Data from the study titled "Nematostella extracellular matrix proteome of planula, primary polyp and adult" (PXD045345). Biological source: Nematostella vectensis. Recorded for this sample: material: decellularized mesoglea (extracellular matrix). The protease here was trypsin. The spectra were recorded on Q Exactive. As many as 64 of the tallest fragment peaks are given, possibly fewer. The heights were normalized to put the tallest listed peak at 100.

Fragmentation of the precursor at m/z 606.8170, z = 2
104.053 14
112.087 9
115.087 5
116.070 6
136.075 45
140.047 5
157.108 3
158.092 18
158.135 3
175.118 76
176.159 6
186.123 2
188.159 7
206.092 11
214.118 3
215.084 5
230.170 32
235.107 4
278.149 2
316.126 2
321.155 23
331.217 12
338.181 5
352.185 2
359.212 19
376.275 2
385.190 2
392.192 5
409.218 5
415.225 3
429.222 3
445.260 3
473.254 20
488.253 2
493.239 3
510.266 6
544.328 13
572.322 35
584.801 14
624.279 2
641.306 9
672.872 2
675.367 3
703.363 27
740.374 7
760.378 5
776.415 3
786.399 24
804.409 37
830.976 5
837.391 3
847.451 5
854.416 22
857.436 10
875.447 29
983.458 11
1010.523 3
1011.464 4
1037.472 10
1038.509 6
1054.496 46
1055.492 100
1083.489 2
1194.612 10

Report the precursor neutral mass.
In daltons, 1211.619, from (m/z − 1.00728) × 2.

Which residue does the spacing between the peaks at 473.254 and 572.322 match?
The spacing comes out at 99.068. That corresponds to valine (V), residue mass 99.068.

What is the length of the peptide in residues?
Its length is 8 residues.

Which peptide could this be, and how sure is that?
[TMT6plex]-ENVMTAYR
Posterior probability: 99%

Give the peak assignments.
M immonium 104.053
R-NH3 immonium 112.087
Y immonium 136.075
y(1)-H2O+ 157.108
y(1)-NH3+ 158.092
y(1)+ 175.118
NV-CO internal 186.123
NV internal 214.118
tag ion 230.170
AY internal 235.107
y(5)++ 321.155
a(1)+ 331.217
y(2)+ 338.181
b(1)+ 359.212
y(3)-NH3+ 392.192
y(3)+ 409.218
a(2)+ 445.260
b(2)+ 473.254
y(4)-NH3+ 493.239
y(4)+ 510.266
a(3)+ 544.328
b(3)+ 572.322
y(5)-NH3+ 624.279
y(5)+ 641.306
a(4)+ 675.367
b(4)+ 703.363
y(6)+ 740.374
a(5)+ 776.415
b(5)-H2O+ 786.399
b(5)+ 804.409
y(7)-NH3+ 837.391
a(6)+ 847.451
y(7)+ 854.416
b(6)-H2O+ 857.436
b(6)+ 875.447
b(7)+ 1038.509

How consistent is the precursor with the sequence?
Calculation gives m/z 606.8159, hence an error of +1.9 ppm.

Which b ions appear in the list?
b1, b2, b3, b4, b5, b6 and b7.

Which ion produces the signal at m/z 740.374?
For m/z 740.374, the assignment is y(6)+: the last 6 residues (VMTAYR), charge 1+.

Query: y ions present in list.
y1, y2, y3, y4, y5, y6 and y7.